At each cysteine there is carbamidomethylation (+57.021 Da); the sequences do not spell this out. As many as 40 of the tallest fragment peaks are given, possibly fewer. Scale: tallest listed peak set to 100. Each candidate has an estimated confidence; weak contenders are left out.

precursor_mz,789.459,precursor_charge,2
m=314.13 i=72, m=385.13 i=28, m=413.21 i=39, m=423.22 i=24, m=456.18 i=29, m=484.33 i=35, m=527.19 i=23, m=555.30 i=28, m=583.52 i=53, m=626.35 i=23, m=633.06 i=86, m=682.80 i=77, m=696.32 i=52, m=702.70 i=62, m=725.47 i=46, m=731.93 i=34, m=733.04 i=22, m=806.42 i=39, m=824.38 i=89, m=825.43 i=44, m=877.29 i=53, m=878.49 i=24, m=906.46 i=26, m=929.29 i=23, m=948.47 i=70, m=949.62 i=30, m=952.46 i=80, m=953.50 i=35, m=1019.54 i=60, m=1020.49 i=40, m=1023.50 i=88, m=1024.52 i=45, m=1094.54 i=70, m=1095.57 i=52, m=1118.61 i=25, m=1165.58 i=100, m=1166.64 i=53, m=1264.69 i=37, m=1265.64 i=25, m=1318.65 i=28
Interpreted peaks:
1165.58	y10
824.38	y6
1023.50	y8
633.06	y11++
952.46	y7
682.80	y12++
314.13	b3
1094.54	y9
583.52	y10++
1166.64	y10 iso1
696.32	y5
1095.57	y9 iso1
1024.52	y8 iso1
825.43	y6 iso1
413.21	b4
806.42	y6-H2O
1264.69	y11
953.50	y7 iso1
484.33	b5
731.93	y13++
456.18	a5
555.30	b6
385.13	a4
1318.65	b12
1265.64	y11 iso1
423.22	y3
527.19	a6
626.35	b7
Top hit: DVVVAAAKKCLYIK - very high
Mods: only the fixed ones; Chemical formula: C72H124N18O19S; Calculated mass: 1576.9011 Da; Cleavages seen: 11 of 13; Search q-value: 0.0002; Source protein: Pyruvate dehydrogenase E1 component subunit beta, mitochondrial (pdb1, Q09171); Position in protein: 353-366; Neutral mass: 1576.903 Da; Residues whose order the peaks leave open: C10-L11, I13-K14

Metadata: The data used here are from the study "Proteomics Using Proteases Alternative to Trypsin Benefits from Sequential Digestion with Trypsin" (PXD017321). Sample organism: Schizosaccharomyces pombe OY26. Recorded for this sample: strain: oy26; material: whole cell lysate; extract: in-gel digest with AspN. The proteins were cleaved with Asp-N. Instrument: LTQ Orbitrap Elite, CID. Fragments were measured at unit resolution, so match them within 0.5 m/z.